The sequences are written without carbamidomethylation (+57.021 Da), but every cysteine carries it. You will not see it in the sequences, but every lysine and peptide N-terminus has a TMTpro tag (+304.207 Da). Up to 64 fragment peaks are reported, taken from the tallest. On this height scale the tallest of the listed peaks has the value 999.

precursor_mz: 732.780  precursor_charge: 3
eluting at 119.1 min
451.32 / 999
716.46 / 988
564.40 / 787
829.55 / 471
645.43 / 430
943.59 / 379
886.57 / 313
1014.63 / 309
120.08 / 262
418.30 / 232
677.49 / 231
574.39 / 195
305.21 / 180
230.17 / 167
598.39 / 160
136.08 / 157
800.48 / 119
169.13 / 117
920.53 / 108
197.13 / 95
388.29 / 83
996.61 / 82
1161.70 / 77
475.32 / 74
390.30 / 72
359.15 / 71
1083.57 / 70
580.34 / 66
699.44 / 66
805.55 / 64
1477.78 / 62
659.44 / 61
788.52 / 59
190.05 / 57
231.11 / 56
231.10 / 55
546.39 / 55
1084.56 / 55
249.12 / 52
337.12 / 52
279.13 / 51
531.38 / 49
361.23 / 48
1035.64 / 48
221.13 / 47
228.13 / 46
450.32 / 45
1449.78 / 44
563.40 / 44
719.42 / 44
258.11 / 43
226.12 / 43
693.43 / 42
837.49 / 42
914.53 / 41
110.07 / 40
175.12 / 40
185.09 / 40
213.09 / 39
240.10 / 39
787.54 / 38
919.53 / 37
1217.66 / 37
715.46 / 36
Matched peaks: 451.32 y1 +K, 564.40 y2 +L, 677.49 y3 +I, 805.55 y4 +Q, 1035.64 y6 +TE, 418.30 b1 +I, 475.32 b2 +G, 574.39 b3 +V, 645.43 b4 +A, 716.46 b5 +A, 829.55 b6 +I, 886.57 b7 +G, 943.59 b8 +G, 1014.63 b9 +A, 1161.70 b10 +F, 787.54 y4-H2O, 788.52 y4-NH3, 390.30 a1, 546.39 a3, 213.09 internal-TE-H2O, 221.13 internal-FT-CO, 228.13 internal-GVA, 231.10 internal-TE, 231.11 internal-FT-H2O, 240.10 internal-EQ-H2O, 249.12 internal-FT, 258.11 internal-EQ, 359.15 internal-TEQ, 120.08 imm F, 305.21 intact tag
Shortlist:
1. IGVAAIGGAFTEQILK (confident, 99%)
Elemental formula: C89[13C]14H172N20[15N]4O27
Calculated monoisotopic mass: 2195.3175 Da
Matched intensity: 74%
Backbone bonds with an ion: 14 of 15
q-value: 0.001
Species: Mus musculus
Precursor neutral mass: 2195.318 Da

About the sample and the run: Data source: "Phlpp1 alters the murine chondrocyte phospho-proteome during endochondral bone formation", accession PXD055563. The sample material stems from Mus musculus. Sample conditions: material: chondrocytes; extract: total protein (unenriched); fraction: 07. Proteolysis was carried out with trypsin. Recorded on Orbitrap Fusion Lumos.